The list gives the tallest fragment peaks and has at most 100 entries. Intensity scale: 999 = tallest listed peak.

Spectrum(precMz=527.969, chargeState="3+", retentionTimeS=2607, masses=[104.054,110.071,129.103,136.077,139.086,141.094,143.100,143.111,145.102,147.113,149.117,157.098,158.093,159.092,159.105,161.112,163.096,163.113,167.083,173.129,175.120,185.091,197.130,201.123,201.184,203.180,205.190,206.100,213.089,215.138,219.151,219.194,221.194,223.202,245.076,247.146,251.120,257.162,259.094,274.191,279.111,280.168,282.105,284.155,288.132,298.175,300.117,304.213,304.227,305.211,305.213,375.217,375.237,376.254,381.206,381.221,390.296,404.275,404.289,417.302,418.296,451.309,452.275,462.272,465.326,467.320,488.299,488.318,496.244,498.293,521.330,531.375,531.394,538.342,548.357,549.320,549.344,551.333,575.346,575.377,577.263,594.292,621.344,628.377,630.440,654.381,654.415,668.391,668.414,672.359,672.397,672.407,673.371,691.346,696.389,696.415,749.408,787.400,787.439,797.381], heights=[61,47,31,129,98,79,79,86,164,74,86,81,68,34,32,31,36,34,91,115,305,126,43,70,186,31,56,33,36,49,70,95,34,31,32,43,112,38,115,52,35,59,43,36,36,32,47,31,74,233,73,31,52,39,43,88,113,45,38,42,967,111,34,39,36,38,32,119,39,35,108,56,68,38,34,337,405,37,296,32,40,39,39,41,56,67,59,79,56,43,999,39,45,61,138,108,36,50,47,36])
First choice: (itraq8)-IMFVDPSLTVR [confident]
Explained intensity: 33%
Bonds covered: 10 of 10
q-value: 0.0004
Organism: Felis catus
Precursor neutral mass: 1580.885 Da
Ion assignments: imm M (104.054), y1-NH3 (158.093), y1 (175.120), y2-NH3 (257.162), y2 (274.191), internal PSL-H2O (280.168), internal PSL (298.175), whole tag (305.213), y3 (375.237), a1 (390.296), b1 (418.296), y4 (488.318), internal PSLTV (498.293), b2 (549.344), y5 (575.346), y6-H2O (654.381), a3 (668.414), y6 (672.407), b3 (696.415), y7 (787.439)

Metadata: Taxon: Felis catus. Tissue lysed in urea/thiourea, trypsin digestion, 8-plex iTRAQ labelling, SCX into 20 fractions, nanoLC on C18, TripleTOF 5600 data-dependent acquisition. Experimental condition: time: 7 days post-infection. Protein digestion was performed with trypsin. Instrument: TripleTOF 5600.